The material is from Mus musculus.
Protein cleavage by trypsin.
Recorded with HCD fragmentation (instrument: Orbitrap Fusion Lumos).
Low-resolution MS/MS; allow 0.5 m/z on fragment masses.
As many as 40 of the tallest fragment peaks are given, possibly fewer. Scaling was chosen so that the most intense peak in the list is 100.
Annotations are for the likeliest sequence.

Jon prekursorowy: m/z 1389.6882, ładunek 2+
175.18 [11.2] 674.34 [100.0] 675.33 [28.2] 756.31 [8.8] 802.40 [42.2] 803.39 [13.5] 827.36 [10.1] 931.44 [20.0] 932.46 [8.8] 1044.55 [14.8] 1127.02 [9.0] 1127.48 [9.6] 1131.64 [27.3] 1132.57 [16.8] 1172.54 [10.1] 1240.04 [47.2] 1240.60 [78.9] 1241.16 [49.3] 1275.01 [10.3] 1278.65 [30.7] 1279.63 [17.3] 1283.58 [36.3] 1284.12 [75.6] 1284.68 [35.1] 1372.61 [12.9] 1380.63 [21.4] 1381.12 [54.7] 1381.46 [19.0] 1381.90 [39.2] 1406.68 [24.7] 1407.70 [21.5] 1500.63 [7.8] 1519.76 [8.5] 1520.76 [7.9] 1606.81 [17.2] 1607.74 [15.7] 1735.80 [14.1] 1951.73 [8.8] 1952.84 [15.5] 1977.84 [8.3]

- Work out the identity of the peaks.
  175.18 -> y1 +R, 674.34 -> y6, 802.40 -> y7 +K, 931.44 -> y8 +E, 1044.55 -> y9 +L, 1131.64 -> y10 +S, 1278.65 -> y11 +F, 1406.68 -> y12 +Q, 1519.76 -> y13 +L, 1606.81 -> y14 +S, 1735.80 -> y15 +E, 1951.73 -> y17 +SE, 1127.48 -> y20++ +TEA, 1240.04 -> y22++ +PE, 1283.58 -> y23++ +S, 756.31 -> b7, 827.36 -> b8 +A, 1172.54 -> b11 +SEE, 1372.61 -> b13 +SL, 1500.63 -> b14 +Q, 1381.12 -> parent-H2O++, 675.33 -> y6 M+1, 803.39 -> y7 M+1, 932.46 -> y8 M+1, 1132.57 -> y10 M+1, 1279.63 -> y11 M+1, 1407.70 -> y12 M+1, 1520.76 -> y13 M+1, 1607.74 -> y14 M+1

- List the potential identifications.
  LVSPETEASEESLQFSLEKPTTAER 0.99

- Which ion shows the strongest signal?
  m/z 674.34 is y6: the last 6 residues (PTTAER), charge 1+.

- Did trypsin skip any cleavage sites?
  No site was missed.

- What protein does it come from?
  TP53-binding protein 1 (Tp53bp1, P70399), residues 981 to 1005; number of other genes with the same peptide: 1.